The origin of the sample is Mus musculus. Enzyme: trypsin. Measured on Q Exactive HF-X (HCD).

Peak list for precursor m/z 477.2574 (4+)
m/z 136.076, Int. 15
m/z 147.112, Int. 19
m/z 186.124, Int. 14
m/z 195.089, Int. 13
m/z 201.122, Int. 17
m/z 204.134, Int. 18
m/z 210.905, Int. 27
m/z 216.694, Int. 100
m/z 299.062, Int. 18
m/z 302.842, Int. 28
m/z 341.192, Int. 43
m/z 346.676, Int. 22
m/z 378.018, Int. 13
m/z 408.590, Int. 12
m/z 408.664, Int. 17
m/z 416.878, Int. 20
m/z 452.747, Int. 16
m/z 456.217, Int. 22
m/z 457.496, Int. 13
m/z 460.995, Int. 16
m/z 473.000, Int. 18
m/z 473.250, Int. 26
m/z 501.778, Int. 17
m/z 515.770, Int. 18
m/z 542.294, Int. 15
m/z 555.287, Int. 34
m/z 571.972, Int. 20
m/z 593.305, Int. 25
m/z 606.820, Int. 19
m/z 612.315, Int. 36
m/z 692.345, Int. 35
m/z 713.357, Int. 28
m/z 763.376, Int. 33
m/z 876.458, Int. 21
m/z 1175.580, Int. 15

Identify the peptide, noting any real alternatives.
KANIRNM[Oxidation]SVIAHVDHGK (confidence 0.99)

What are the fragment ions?
y1 147.112; y2-H2O 186.124; y2 204.134; y3 341.192; y6^2+ 346.676; y4 456.217; parent-NH3^4+ 473.000; parent-NH3^4+ M+1 473.250; b9^2+ 515.770; y5 555.287; y16^3+ 593.305; y6 692.345; y7 763.376; y8 876.458

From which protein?
Elongation factor 2 (Eef2, P58252), residues 16 to 32.

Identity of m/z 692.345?
m/z 692.345 corresponds to y6, i.e. the last 6 residues (HVDHGK), charge 1+.

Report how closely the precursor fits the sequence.
Theoretical m/z 477.2574; mass error +0.1 ppm.